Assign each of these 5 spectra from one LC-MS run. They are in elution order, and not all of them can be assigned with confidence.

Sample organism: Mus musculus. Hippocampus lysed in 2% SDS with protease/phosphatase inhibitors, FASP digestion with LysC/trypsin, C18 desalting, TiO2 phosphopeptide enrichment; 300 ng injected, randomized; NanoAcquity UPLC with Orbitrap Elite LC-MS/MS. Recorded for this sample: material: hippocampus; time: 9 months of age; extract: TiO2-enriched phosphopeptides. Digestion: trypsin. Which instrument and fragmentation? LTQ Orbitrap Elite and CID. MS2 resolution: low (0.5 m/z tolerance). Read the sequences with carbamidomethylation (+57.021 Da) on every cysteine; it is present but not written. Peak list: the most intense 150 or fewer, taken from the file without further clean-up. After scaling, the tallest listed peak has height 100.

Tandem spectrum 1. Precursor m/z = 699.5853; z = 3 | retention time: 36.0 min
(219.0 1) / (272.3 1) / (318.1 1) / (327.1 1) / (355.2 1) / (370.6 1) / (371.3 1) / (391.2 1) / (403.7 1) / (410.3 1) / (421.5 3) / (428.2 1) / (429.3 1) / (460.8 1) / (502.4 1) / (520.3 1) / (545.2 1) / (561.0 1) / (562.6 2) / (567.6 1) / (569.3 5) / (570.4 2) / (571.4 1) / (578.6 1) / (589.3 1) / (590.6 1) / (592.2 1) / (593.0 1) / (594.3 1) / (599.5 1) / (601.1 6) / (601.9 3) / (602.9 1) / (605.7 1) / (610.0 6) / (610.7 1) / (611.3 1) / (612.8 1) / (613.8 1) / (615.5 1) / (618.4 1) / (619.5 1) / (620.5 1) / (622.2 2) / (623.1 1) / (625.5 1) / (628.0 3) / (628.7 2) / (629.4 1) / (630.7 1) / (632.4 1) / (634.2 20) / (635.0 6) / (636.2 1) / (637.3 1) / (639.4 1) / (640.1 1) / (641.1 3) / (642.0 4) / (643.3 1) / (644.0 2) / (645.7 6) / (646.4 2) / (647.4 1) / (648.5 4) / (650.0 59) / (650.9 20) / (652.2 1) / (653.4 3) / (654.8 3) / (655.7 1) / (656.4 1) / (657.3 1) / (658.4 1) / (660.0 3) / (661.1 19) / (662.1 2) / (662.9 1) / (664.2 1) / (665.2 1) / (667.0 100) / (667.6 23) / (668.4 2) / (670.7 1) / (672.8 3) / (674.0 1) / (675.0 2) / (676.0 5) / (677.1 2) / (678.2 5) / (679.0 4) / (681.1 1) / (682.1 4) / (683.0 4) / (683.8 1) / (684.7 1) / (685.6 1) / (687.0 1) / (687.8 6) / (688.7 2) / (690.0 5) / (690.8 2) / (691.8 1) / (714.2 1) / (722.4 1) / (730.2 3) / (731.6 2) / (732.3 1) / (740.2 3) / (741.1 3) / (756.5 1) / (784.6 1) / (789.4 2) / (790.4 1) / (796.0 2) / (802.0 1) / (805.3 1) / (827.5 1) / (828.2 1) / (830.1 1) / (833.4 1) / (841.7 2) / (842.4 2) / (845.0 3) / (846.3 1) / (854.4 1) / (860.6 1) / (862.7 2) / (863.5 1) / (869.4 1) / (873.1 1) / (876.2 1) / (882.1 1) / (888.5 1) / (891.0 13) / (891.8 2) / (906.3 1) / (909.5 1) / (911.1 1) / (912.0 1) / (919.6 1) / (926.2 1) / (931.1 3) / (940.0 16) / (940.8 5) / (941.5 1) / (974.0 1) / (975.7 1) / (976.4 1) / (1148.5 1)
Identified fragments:
ion	m/z
y6	653.4
y11(2+)	660.0
precursor-98(3+)	667.0
y13-98(2+)	683.0
y14(2+)	789.4
y17-98(2+)	891.0
y17(2+)	940.0
Best hit: AM[+15.9949]GDEDSGDS[+79.9663]DTS[+79.9663]PKPSPK
Probability correct: 35%
Competing matches: AM[+15.9949]GDEDS[+79.9663]GDSDTS[+79.9663]PKPSPK (20%); AM[+15.9949]GDEDS[+79.9663]GDS[+79.9663]DTSPKPSPK (15%); AM[+15.9949]GDEDSGDS[+79.9663]DT[+79.9663]SPKPSPK (10%)
The site of the modification is ambiguous.

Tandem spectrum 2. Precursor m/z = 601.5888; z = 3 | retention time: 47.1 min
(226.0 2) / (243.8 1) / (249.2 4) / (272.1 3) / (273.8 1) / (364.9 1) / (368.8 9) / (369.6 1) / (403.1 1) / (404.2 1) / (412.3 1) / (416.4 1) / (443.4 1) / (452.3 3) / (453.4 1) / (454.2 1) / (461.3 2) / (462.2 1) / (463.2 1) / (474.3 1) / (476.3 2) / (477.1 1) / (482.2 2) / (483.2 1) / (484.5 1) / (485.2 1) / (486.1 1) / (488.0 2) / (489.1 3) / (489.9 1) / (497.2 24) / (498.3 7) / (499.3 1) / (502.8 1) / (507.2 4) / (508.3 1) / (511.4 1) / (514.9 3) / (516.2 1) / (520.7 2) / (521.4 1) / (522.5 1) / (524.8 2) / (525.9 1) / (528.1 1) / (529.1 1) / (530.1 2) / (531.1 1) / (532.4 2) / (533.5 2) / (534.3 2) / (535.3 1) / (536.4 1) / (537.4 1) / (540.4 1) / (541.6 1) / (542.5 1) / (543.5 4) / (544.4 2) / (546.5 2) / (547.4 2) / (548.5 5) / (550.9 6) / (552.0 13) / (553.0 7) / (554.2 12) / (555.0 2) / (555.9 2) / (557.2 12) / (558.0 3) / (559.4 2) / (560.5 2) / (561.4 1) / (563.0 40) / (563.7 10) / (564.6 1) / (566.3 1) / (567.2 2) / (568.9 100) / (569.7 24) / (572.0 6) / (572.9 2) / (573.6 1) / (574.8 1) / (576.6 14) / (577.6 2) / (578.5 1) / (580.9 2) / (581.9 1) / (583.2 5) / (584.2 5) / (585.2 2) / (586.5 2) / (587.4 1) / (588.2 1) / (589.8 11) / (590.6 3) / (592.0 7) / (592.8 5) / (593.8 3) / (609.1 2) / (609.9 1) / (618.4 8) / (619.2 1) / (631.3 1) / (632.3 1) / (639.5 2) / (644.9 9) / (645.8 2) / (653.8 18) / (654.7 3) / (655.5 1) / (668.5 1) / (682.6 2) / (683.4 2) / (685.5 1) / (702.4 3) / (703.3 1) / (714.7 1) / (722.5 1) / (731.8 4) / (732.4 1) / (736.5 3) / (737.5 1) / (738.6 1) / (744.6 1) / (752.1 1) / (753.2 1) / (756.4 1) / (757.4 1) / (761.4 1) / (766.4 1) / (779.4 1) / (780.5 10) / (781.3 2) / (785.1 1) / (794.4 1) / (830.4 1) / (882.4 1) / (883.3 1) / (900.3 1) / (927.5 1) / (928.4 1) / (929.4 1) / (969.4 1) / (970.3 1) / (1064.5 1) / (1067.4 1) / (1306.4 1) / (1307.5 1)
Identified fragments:
ion	m/z
y4(2+)	249.2
y2	272.1
y7(2+)	368.8
y8(2+)	452.3
y4	497.2
y4 isotope	498.3
b5-98	507.2
b5-98 isotope	508.3
y11-98(2+)	550.9
precursor-98(3+)	568.9
b11(2+)	618.4
b12-18(2+)	644.9
b12(2+)	653.8
y7	736.5
y7 isotope	737.5
y14(2+)	780.5
Best hit: ENPPS[+79.9663]PPTS[+79.9663]PAAPQPR
Probability correct: 90%
Competing matches: ENPPSPPT[+79.9663]S[+79.9663]PAAPQPR (10%)
The site of the modification is ambiguous.

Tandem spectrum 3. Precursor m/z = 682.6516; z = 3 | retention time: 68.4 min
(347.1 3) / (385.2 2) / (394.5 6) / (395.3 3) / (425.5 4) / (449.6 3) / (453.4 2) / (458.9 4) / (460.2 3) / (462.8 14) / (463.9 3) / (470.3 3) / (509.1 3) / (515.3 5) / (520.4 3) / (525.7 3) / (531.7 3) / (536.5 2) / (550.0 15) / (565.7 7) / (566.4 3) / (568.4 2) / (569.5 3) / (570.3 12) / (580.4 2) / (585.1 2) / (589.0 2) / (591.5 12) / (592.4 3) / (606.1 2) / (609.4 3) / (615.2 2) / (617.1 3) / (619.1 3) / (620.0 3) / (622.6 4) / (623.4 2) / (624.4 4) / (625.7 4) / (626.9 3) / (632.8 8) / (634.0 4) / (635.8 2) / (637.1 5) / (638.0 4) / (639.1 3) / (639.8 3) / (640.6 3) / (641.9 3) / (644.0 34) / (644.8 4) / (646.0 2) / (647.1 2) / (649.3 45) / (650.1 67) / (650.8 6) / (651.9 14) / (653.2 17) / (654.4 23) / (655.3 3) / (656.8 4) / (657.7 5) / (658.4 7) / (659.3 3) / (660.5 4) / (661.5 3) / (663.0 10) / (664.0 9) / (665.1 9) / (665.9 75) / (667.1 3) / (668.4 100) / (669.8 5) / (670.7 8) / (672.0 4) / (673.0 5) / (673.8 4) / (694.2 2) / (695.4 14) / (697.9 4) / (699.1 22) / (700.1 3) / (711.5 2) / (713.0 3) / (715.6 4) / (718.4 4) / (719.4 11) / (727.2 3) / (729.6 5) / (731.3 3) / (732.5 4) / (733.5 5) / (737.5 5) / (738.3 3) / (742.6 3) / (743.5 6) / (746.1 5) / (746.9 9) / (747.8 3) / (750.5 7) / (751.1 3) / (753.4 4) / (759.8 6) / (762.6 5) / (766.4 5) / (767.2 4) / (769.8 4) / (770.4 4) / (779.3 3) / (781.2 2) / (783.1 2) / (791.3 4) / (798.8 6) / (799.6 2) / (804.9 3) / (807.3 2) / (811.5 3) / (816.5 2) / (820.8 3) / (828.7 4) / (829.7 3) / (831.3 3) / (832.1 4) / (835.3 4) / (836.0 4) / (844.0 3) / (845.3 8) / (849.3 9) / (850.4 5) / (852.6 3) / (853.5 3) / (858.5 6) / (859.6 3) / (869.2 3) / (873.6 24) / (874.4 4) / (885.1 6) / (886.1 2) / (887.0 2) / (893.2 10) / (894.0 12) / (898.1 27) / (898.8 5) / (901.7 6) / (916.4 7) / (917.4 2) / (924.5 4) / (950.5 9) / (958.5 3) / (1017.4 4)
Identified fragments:
ion	m/z
b10-98(2+)	550.0
precursor-98(3+)	650.1
y7	753.4
b16-98(2+)	845.3
b16(2+)	894.0
y9	1017.4
Best hit: M[+15.9949]ERPSISVIS[+79.9663]PTS[+79.9663]PGALK
Probability correct: 95%

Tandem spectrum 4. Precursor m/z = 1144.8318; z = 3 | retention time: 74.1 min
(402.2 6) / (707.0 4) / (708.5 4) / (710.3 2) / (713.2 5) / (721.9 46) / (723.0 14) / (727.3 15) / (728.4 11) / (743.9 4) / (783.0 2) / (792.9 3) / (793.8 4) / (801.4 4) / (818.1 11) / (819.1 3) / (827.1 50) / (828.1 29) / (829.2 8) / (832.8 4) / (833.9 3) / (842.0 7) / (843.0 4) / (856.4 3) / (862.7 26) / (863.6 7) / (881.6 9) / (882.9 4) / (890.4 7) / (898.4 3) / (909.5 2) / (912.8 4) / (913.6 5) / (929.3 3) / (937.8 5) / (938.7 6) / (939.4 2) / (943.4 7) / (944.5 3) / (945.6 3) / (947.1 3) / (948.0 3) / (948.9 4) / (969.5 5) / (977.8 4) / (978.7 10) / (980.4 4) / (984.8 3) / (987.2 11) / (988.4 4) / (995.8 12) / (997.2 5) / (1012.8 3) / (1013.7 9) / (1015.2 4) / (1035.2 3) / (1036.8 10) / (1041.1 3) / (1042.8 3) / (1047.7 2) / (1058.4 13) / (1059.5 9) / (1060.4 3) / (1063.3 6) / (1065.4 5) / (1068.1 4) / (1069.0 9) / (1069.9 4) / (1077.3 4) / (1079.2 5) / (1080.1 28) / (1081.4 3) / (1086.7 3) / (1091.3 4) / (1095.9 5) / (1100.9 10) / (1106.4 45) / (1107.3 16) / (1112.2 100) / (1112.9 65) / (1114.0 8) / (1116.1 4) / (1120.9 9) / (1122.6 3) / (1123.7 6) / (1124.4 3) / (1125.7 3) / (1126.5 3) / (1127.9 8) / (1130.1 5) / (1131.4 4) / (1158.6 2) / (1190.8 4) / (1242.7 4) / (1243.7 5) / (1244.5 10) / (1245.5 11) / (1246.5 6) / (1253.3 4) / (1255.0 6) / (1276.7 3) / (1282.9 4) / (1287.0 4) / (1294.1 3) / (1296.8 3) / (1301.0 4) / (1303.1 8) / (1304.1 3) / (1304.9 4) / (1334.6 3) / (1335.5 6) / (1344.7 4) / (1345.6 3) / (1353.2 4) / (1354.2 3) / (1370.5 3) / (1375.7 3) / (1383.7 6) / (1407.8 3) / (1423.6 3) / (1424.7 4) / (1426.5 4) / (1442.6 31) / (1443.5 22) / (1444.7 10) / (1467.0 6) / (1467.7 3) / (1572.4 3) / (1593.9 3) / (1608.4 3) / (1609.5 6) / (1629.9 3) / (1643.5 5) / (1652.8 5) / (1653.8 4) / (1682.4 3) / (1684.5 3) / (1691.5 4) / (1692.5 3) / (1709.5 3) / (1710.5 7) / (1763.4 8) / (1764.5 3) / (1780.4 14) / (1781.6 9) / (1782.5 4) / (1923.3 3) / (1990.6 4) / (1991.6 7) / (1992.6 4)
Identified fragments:
ion	m/z
y3	402.2
y6-17	710.3
y13(2+)	721.9
y6	727.3
y15(2+)	827.1
y16(2+)	862.7
b16-18(2+)	881.6
y8	943.4
y8 isotope	944.5
b18-17(2+) or b18-18(2+)	987.2
b18(2+) or b19-98(2+)	995.8
y9	1058.4
y9 isotope	1059.5
y29(3+)	1069.0
precursor-98(3+)	1112.2
y11	1244.5
b23(2+)	1245.5
y13	1442.6
y13 isotope	1443.5
b14	1608.4
y15	1652.8
y15 isotope	1653.8
b15-18	1691.5
b15-18 isotope	1692.5
b15	1709.5
b16	1780.4
b16 isotope	1781.6
b18	1990.6
b18 isotope	1991.6
Best hit: LDGET[+79.9663]AS[+79.9663]DSESRAETAPLPTSVDDTPEVLNR
Probability correct: 40%
Competing matches: LDGET[+79.9663]ASDSES[+79.9663]RAETAPLPTSVDDTPEVLNR (25%); LDGET[+79.9663]ASDS[+79.9663]ESRAETAPLPTSVDDTPEVLNR (15%); LDGETAS[+79.9663]DSES[+79.9663]RAETAPLPTSVDDTPEVLNR (10%)
The site of the modification is ambiguous.

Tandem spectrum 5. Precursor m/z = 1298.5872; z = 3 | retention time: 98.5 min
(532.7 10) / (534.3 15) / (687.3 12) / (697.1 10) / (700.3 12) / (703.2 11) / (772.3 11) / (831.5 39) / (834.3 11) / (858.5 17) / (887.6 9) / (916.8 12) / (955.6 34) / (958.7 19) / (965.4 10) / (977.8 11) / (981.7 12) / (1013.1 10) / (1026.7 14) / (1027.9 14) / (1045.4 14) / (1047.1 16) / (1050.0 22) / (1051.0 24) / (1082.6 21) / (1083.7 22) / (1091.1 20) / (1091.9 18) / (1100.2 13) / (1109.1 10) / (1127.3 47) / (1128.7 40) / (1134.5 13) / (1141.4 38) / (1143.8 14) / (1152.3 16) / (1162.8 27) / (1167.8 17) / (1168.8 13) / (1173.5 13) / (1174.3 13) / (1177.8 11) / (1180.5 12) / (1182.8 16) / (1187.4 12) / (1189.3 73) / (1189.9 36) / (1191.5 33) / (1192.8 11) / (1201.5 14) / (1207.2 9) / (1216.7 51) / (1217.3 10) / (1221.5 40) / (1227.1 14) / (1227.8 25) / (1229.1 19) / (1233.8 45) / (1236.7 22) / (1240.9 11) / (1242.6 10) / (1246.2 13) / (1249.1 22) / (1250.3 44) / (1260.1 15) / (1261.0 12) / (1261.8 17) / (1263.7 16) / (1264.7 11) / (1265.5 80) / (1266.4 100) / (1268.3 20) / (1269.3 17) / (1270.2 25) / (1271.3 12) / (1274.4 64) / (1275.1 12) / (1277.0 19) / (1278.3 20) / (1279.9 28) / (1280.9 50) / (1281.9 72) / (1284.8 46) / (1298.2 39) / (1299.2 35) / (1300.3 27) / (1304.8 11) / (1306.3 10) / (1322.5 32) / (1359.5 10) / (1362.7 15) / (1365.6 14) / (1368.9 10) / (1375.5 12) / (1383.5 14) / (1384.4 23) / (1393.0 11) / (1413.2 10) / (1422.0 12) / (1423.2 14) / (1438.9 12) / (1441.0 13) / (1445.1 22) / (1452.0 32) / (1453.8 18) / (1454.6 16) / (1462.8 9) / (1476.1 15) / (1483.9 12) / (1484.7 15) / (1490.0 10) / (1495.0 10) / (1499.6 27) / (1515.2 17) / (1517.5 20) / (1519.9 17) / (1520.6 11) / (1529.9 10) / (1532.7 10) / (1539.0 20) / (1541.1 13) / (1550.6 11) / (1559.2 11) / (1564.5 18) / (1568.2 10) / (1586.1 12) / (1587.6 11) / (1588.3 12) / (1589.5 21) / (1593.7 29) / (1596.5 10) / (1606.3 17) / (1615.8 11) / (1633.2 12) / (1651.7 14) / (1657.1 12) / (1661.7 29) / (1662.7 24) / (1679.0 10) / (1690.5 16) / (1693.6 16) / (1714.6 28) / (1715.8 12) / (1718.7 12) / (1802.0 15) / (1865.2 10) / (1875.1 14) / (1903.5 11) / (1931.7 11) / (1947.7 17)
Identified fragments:
ion	m/z
y15(2+)	831.5
y8	834.3
y9	965.4
b11-98	1045.4
y20(2+)	1091.1
y22(2+)	1189.3
y12	1322.5
b15-18	1499.6
b15	1517.5
y14	1564.5
b17-98	1615.8
y15	1661.7
y15 isotope	1662.7
b19	1947.7
Best hit: S[+79.9663]ITNSTLTSTGSSEAPVSFDGLPLEEEVMEGDGSLEK
Probability correct: 20%
Competing matches: SITNS[+79.9663]TLTSTGSSEAPVSFDGLPLEEEVMEGDGSLEK (15%); SITNSTLTS[+79.9663]TGSSEAPVSFDGLPLEEEVMEGDGSLEK (10%); SITNSTLTSTGSS[+79.9663]EAPVSFDGLPLEEEVMEGDGSLEK (10%)
The site of the modification is ambiguous.